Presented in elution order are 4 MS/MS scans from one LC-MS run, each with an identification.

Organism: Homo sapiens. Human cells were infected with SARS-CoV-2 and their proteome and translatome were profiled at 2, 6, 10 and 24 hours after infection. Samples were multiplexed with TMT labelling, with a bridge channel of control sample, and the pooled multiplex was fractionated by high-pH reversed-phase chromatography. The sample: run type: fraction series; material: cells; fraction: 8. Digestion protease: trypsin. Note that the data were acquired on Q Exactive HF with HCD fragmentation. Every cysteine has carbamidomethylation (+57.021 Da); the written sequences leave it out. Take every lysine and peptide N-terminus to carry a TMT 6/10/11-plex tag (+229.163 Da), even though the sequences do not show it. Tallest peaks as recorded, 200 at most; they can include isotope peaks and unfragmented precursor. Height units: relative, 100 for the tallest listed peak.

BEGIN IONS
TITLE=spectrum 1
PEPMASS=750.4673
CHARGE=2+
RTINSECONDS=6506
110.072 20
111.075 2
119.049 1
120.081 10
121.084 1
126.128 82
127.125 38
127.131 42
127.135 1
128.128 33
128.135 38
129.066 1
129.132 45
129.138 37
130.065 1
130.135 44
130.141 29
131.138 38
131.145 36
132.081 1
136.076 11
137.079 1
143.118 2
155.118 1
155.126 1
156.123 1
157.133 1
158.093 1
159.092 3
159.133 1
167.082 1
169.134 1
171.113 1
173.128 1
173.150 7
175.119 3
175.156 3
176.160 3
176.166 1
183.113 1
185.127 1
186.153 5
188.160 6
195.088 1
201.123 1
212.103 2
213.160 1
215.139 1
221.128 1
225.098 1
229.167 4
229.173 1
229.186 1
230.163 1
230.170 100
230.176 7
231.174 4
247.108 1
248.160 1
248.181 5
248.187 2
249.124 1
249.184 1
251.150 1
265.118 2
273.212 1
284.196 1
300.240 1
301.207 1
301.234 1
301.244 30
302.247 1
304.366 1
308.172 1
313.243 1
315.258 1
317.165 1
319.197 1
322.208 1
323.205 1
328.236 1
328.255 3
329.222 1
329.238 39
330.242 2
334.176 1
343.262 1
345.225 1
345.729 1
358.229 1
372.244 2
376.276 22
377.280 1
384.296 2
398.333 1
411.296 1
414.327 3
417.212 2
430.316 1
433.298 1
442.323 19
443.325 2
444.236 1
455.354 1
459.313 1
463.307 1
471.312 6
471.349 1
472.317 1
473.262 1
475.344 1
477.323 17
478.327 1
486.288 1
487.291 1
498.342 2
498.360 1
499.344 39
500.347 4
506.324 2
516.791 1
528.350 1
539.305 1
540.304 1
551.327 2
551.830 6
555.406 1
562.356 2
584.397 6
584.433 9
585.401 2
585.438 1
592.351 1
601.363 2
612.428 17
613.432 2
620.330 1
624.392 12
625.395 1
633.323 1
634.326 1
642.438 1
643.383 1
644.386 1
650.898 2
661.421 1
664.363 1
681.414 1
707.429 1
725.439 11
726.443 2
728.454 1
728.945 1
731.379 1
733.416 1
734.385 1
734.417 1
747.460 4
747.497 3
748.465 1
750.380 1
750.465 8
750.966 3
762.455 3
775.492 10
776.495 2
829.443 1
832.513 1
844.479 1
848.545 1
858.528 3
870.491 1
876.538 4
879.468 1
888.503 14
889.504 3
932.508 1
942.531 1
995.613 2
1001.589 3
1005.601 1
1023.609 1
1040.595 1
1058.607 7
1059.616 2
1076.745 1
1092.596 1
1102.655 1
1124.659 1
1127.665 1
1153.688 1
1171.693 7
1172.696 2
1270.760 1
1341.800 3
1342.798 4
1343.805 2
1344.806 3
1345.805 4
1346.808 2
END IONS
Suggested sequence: VLGIYTFTK - very strong
Chemical formula: C67[13C]8H120N12[15N]2O17; Calculated monoisotopic mass: 1498.9165 Da; Source protein: E3 ubiquitin-protein ligase UBR4 (UBR4, Q5T4S7); Species: Homo sapiens
What each peak is:
ion	m/z
y1	376.276
y2	477.323
y3	624.392
y4	725.439
y5	888.503
y6	1001.589
y7	1058.607
y8	1171.693
b1	329.238
b2	442.323
b3	499.344
b4	612.428
b5	775.492
b6	876.538
b7	1023.609
b8	1124.659
y2-H2O	459.313
y4-H2O	707.429
y5-H2O	870.491
y7-H2O	1040.595
y8-H2O	1153.688
b6-H2O	858.528
b7-H2O	1005.601
a1	301.244
a2	414.327
a3	471.349
a4	584.433
a5	747.497
a6	848.545
a7	995.613
parent^2+	750.465
int. LG-CO	143.118
int. LG	171.113
int. TF-CO	221.128
int. YT-H2O	247.108
int. TF	249.124
int. YT	265.118
int. LGI	284.196
int. GIY	334.176
imm(F)	120.081
imm(Y)	136.076
tag ion	230.170
reporter	126.128
reporter	127.125
reporter	127.131
reporter	127.135
reporter	128.128
reporter	128.135
reporter	129.132
reporter	129.138
reporter	130.135
reporter	130.141
reporter	131.138
reporter	131.145
imm(F) M+1	121.084
imm(Y) M+1	137.079
tag ion M+1	231.174
a1 M+1	302.247
b1 M+1	330.242
y1 M+1	377.280
b2 M+1	443.325
y2 M+1	478.327
b3 M+1	500.347
a4 M+1	585.438
b4 M+1	613.432
y3 M+1	625.395
y4 M+1	726.443
parent^2+ M+1	750.966
b5 M+1	776.495
y5 M+1	889.504
y7 M+1	1059.616
y8 M+1	1172.696
Probable second peptide in the scan: AGQM[+15.9949]VTVWAAGAGVAHSPPSTLVWK (4+), giving b2 358.229, b3 486.288, y2 562.356, b4 633.323, y3 661.421, b7 932.508

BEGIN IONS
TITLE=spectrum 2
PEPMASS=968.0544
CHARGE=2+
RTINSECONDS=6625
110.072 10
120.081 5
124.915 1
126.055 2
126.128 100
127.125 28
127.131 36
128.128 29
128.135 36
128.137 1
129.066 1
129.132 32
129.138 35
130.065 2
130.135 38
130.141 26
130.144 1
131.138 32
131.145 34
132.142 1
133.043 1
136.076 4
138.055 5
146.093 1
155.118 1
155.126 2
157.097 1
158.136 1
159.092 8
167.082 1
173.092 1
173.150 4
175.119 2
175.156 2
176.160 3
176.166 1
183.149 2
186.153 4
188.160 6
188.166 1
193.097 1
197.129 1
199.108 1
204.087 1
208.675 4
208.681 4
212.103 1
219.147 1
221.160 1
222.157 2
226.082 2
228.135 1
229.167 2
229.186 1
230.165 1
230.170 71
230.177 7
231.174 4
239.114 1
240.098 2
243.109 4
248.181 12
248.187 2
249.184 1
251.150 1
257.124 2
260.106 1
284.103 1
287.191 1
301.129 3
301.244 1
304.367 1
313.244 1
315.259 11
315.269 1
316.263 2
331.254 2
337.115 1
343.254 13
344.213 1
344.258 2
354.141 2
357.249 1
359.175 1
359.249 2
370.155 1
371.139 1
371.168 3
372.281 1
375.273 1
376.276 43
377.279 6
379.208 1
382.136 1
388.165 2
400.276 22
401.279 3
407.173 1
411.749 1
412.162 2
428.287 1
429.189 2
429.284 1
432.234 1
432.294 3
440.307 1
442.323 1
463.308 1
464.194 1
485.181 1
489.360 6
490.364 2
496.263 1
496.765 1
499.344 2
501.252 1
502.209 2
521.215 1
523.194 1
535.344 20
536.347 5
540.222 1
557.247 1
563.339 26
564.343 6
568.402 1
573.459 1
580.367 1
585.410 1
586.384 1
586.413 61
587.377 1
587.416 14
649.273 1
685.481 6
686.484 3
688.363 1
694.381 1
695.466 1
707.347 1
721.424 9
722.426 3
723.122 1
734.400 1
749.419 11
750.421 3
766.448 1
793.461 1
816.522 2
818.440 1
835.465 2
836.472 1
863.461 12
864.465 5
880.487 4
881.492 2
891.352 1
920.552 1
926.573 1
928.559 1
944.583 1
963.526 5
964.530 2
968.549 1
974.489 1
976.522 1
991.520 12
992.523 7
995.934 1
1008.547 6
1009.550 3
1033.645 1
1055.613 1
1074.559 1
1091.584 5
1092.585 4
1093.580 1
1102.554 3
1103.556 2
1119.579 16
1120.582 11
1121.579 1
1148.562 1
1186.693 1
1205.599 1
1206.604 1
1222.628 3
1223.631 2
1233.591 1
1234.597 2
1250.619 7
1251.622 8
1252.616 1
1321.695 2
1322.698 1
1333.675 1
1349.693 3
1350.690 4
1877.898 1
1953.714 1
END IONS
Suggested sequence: LGYWNQQMVPIK - very strong
Chemical formula: C85[13C]8H145N19[15N]2O21S; Calculated monoisotopic mass: 1934.0854 Da; Source protein: Transcription elongation factor SPT5 (SUPT5H, O00267); Species: Homo sapiens
What each peak is:
ion	m/z
y1	376.276
y2	489.360
y3	586.413
y4	685.481
y5	816.522
y6	944.583
y8	1186.693
b1	343.254
b2	400.276
b3	563.339
b4	749.419
b5	863.461
b6	991.520
b7	1119.579
b8	1250.619
b9	1349.693
y1-NH3	359.249
y3-H2O	568.402
y7-NH3	1055.613
b6-NH3	974.489
b7-NH3	1102.554
b8-NH3	1233.591
a1	315.259
a2	372.281
a3	535.344
a4	721.424
a5	835.465
a6	963.526
a7	1091.584
a8	1222.628
a9	1321.695
int. VP	197.129
int. NQ	243.109
int. QQ	257.124
int. QM	260.106
int. WN	301.129
int. QMV	359.175
int. NQQ	371.168
int. QQM	388.165
int. GYW	407.173
int. WNQ	429.189
int. YWN	464.194
int. NQQM	502.209
int. GYWN	521.215
int. WNQQ	557.247
imm(Y)	136.076
imm(W)	159.092
tag ion	230.170
reporter	126.128
reporter	127.125
reporter	127.131
reporter	128.128
reporter	128.135
reporter	128.137
reporter	129.132
reporter	129.138
reporter	130.135
reporter	130.141
reporter	130.144
reporter	131.138
reporter	131.145
reporter M+1	132.142
tag ion M+1	231.174
a1 M+1	316.263
b1 M+1	344.258
y1 M+1	377.279
b2 M+1	401.279
y2 M+1	490.364
a3 M+1	536.347
b3 M+1	564.343
y3 M+1	587.416
y4 M+1	686.484
a4 M+1	722.426
b4 M+1	750.421
a5 M+1	836.472
b5 M+1	864.465
a6 M+1	964.530
b6 M+1	992.523
a7 M+1	1092.585
a7 M+2	1093.580
b7-NH3 M+1	1103.556
b7 M+1	1120.582
b7 M+2	1121.579
a8 M+1	1223.631
b8-NH3 M+1	1234.597
b8 M+1	1251.622
b8 M+2	1252.616
a9 M+1	1322.698
b9 M+1	1350.690

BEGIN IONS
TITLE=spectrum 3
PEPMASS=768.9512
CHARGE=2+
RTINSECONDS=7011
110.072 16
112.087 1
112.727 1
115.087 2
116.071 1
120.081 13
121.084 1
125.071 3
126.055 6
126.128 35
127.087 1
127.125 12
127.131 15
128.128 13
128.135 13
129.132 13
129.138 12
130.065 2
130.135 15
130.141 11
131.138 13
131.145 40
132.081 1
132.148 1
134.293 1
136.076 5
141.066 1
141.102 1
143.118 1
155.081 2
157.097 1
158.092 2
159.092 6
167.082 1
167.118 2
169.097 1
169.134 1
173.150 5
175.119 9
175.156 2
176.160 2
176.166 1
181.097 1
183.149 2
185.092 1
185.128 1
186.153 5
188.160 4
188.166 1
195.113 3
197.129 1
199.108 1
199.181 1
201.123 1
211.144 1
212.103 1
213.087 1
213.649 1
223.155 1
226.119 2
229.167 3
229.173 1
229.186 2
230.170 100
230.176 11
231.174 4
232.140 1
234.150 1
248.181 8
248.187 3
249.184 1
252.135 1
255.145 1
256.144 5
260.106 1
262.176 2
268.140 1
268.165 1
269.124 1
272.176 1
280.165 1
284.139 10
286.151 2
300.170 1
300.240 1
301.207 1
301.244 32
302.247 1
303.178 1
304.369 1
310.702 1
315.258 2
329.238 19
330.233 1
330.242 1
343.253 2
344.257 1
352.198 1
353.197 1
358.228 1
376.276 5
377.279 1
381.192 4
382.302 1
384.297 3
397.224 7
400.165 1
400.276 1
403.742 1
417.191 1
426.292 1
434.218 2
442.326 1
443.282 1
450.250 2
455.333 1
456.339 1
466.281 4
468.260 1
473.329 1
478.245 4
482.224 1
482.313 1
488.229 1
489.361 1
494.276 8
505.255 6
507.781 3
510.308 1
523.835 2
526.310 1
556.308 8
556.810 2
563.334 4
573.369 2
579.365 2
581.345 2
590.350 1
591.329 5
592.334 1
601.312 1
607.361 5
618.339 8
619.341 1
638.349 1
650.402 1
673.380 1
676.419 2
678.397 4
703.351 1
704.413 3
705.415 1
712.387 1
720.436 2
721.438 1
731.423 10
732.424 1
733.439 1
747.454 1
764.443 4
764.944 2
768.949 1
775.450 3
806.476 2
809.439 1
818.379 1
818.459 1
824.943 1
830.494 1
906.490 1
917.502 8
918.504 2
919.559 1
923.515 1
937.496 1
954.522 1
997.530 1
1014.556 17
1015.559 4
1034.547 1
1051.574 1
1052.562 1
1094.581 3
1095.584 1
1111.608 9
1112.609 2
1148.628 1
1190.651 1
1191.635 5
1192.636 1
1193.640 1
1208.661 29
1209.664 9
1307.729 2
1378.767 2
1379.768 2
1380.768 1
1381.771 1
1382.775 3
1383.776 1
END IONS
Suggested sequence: VPPPWLIAMQR - very strong
Chemical formula: C70[13C]4H118N17[15N]O15S; Calculated monoisotopic mass: 1535.8849 Da; Source protein: Splicing factor 3B subunit 2 (SF3B2, Q13435); Species: Homo sapiens
What each peak is:
ion	m/z
y1	175.119
y2	303.178
y3	434.218
y4	505.255
y5	618.339
y6	731.423
y7	917.502
y8	1014.556
y8^2+	507.781
y9	1111.608
y9^2+	556.308
y10	1208.661
b1	329.238
b2	426.292
b5	806.476
b6	919.559
y1-NH3	158.092
y2-NH3	286.151
y3-NH3	417.191
y4-NH3	488.229
y5-NH3	601.312
y8-NH3	997.530
y9-NH3	1094.581
y10-NH3	1191.635
a1	301.244
parent^2+	768.949
int. PPW	381.192
int. PWL	397.224
int. PPPW	478.245
int. PPWL	494.276
int. PWLI	510.308
int. PWLIA	581.345
int. PPPWL	591.329
int. PPWLI	607.361
int. PPWLIA	678.397
int. PPPWLI	704.413
int. PWLIAM	712.387
imm(R-NH3)	112.087
imm(W)	159.092
tag ion	230.170
reporter	126.128
reporter	127.125
reporter	127.131
reporter	128.128
reporter	128.135
reporter	129.132
reporter	129.138
reporter	130.135
reporter	130.141
reporter	131.138
reporter	131.145
reporter M+1	132.148
tag ion M+1	231.174
a1 M+1	302.247
b1 M+1	330.242
y9^2+ M+1	556.810
int. PPPWL M+1	592.334
y5 M+1	619.341
int. PPPWLI M+1	705.415
y6 M+1	732.424
y7 M+1	918.504
y8 M+1	1015.559
y9-NH3 M+1	1095.584
y9 M+1	1112.609
y10-NH3 M+1	1192.636
y10-NH3 M+2	1193.640
y10 M+1	1209.664

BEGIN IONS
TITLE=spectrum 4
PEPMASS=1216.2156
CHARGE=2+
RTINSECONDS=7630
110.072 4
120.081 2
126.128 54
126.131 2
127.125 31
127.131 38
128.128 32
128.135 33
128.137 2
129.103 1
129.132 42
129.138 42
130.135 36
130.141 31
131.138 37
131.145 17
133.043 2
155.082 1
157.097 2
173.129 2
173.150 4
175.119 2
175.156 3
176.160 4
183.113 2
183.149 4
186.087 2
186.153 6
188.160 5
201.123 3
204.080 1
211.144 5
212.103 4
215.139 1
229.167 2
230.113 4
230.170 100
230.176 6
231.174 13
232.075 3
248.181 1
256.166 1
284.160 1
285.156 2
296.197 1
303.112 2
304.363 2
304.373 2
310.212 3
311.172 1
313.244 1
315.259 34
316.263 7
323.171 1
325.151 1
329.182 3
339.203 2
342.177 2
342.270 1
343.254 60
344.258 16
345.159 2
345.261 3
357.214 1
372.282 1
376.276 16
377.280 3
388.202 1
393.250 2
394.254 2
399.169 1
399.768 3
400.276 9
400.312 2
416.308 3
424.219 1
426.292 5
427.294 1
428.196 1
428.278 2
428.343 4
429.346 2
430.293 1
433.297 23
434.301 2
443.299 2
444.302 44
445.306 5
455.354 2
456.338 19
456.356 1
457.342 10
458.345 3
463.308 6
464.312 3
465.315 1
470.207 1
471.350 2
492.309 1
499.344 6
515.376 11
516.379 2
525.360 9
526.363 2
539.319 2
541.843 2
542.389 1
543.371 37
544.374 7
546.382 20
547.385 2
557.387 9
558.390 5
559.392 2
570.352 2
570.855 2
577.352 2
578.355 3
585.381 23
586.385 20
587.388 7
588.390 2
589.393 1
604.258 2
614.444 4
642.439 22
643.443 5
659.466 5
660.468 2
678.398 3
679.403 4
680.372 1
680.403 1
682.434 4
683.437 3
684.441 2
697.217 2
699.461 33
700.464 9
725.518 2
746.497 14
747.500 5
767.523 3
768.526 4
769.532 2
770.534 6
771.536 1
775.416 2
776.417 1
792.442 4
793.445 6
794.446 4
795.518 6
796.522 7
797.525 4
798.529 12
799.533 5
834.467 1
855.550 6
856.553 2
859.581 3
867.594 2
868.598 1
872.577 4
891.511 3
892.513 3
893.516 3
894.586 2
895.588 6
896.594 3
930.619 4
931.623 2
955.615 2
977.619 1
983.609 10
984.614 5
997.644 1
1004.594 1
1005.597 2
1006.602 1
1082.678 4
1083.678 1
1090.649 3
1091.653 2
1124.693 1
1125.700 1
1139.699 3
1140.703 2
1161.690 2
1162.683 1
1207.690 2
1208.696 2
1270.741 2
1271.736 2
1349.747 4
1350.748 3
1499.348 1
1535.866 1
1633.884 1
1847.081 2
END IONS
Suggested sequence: ITVVGVGQVGMACAISILGK - very strong
Chemical formula: C102[13C]8H193N25[15N]2O29S2; Calculated monoisotopic mass: 2430.4108 Da; Source protein: L-lactate dehydrogenase B chain (LDHB, P07195); Species: Homo sapiens
What each peak is:
ion	m/z
y1	376.276
y2	433.297
y3	546.382
y4	659.466
y5	746.497
y6	859.581
y7	930.619
y8	1090.649
y9	1161.690
y11	1349.747
y14	1633.884
b1	343.254
b2	444.302
b3	543.371
b4	642.439
b5	699.461
b6	798.529
b7	855.550
b8	983.609
b9	1082.678
b10	1139.699
b11	1270.741
b2-H2O	426.292
b3-H2O	525.360
a1	315.259
a2	416.308
a3	515.376
a4	614.444
a6	770.534
a8	955.615
parent-NH3^2+	1207.690
int. VG-CO	129.103
int. VG	157.097
int. TV-CO	173.129
int. TV-H2O	183.113
int. GQ	186.087
int. TV	201.123
int. AC-CO	204.080
int. AC	232.075
int. VVG	256.166
int. VGQ	285.156
int. ACA	303.112
int. GVGQ	342.177
int. CAI	345.159
int. TVVG	357.214
int. ISIL	427.294
imm(C(cam))	133.043
tag ion	230.170
reporter	126.128
reporter	126.131
reporter	127.125
reporter	127.131
reporter	128.128
reporter	128.135
reporter	128.137
reporter	129.132
reporter	129.138
reporter	130.135
reporter	130.141
reporter	131.138
reporter	131.145
tag ion M+1	231.174
a1 M+1	316.263
b1 M+1	344.258
b1 M+2	345.261
y1 M+1	377.280
y2 M+1	434.301
b2 M+1	445.306
a3 M+1	516.379
b3-H2O M+1	526.363
b3 M+1	544.374
y3 M+1	547.385
b4 M+1	643.443
y4 M+1	660.468
b5 M+1	700.464
y5 M+1	747.500
a6 M+1	771.536
b6 M+1	799.533
b7 M+1	856.553
y7 M+1	931.623
b8 M+1	984.614
b9 M+1	1083.678
y8 M+1	1091.653
b10 M+1	1140.703
y9 M+1	1162.683
b11 M+1	1271.736
y11 M+1	1350.748